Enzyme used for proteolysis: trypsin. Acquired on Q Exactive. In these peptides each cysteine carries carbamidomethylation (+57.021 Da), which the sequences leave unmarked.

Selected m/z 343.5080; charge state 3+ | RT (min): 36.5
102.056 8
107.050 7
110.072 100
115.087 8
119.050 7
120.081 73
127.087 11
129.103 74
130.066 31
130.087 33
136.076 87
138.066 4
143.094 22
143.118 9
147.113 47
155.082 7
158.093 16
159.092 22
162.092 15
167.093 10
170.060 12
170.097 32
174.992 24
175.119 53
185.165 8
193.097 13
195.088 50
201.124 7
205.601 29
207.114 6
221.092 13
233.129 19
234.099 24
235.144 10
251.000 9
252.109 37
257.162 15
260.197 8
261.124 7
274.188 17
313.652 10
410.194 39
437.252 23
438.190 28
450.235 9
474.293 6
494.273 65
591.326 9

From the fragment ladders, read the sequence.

Precursor at m/z 343.5080 and 3+, hence neutral mass 1027.502 Da.

From the C-terminus, the y series, with water plus one proton (19.018) as its origin:
y1 175.119: +156.101 = R
y2 274.188: +99.069 = V
y3 437.252: +163.064 = Y
y4 494.273: +57.021 = G
y5 591.326: +97.053 = P
End of the y ladder to MH+: 437.18 = an unassigned stretch

b series, read from the N-terminus, starting from a proton (1.007):
b2 195.088: +194.081 = possibly G + H
b3 252.109: +57.021 = G
b4 438.190: +186.081 = W

So far the sequence reads (194.081 Da)GWPGYVR, with masses in place of the unread parts.

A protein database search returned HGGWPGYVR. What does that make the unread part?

HG weighs 194.080, for the gap of 194.081.
Calculated mass 1027.499 Da; observed 1027.502 Da.

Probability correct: 0.99
Peak identities:
175.119 → y1
274.188 → y2
437.252 → y3
494.273 → y4
591.326 → y5
195.088 → b2
252.109 → b3
438.190 → b4
158.093 → y1-NH3
257.162 → y2-NH3
234.099 → b3-H2O
167.093 → a2
410.194 → a4
127.087 → int(PG-CO)
155.082 → int(PG)
193.097 → int(GY-CO)
221.092 → int(GY)
110.072 → immonium H
136.076 → immonium Y
159.092 → immonium W